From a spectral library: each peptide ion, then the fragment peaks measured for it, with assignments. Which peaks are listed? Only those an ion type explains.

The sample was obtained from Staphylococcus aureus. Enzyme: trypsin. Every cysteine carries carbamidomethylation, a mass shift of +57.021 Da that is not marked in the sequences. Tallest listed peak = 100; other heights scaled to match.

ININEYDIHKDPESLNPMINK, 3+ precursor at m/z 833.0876
200.14 34 a2
211.11 19 b2-NH3
228.13 100 b2
261.16 26 y2
602.33 34 y5
716.37 19 y6
948.46 11 b16^2
957.48 12 y16^2
1013.50 11 y17-NH3^2
1070.51 13 y18-NH3^2
1079.02 33 y18^2
1135.57 19 y19^2
1142.59 47 y10
1192.58 12 y20^2
1257.60 20 y11
1385.71 11 y12
Certainty: 0.99